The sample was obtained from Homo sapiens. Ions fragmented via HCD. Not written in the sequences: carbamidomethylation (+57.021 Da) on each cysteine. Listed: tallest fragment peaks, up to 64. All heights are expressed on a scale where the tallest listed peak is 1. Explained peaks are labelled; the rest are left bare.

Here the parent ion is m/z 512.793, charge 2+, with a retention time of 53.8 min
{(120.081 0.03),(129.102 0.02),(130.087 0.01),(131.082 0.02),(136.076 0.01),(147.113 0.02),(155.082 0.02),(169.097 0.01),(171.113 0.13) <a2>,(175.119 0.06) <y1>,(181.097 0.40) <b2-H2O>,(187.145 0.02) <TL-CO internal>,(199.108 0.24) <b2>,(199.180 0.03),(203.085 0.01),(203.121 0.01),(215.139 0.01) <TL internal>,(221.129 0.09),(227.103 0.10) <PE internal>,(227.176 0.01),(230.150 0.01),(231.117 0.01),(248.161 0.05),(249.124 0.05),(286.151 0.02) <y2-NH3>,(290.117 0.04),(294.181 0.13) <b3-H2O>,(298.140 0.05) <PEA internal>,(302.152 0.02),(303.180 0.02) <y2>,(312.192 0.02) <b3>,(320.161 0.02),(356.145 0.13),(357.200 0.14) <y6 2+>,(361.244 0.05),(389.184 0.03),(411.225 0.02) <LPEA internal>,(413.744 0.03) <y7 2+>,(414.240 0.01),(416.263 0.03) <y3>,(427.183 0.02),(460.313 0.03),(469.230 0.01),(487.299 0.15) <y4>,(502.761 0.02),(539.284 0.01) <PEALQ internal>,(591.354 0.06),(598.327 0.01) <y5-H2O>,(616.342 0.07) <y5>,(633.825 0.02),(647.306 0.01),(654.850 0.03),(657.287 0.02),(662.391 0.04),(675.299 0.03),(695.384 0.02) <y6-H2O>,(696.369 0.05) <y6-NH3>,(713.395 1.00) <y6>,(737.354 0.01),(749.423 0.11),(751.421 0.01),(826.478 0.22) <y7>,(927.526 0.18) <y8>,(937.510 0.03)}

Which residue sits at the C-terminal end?
R, arginine.

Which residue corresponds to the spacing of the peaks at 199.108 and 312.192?
The separation is 113.084, consistent with leucine or isoleucine (L/I) at residue mass 113.084.

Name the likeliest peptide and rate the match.
PTLPEALQR
ID confidence: 99%